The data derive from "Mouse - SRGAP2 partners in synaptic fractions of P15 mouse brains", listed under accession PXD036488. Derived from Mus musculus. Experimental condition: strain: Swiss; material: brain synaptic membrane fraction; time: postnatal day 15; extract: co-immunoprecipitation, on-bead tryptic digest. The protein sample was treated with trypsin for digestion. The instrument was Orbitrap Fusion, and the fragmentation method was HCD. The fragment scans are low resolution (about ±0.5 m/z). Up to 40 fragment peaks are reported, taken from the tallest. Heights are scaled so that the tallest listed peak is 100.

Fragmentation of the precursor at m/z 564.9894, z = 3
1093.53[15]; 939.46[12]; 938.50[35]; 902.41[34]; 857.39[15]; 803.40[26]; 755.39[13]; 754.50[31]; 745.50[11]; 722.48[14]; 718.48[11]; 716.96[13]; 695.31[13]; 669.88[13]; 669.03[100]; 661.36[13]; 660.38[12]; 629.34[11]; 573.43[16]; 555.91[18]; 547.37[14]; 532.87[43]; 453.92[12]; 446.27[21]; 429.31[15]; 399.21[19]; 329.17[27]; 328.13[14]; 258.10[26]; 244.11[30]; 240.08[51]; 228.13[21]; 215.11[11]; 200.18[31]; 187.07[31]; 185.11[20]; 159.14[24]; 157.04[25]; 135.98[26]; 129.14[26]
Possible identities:
- VSAVPTEAPEVAKGIPK 90%
Chemical formula: C76H129N19O24
Monoisotopic mass: 1691.9458 Da
Precursor error: +0.3 ppm
Matched intensity: 42%
Cleavages seen: 4 of 16
Protein's organism: Mus musculus
Precursor neutral mass: 1691.946 Da
Order taken from the database: V1-S2, V4-A8, P9-I15, P16-K17
Assignments: 244.11 y2 +PK | 938.50 y9 | 718.48 y14^2 | 187.07 b2 +VS | 258.10 b3 +A | 129.14 y1-18 | 695.31 y7-17 | 240.08 b3-18 | 159.14 a2 | 329.17 a4 | 669.03 y13^2 or b14^2 | 939.46 y9 13C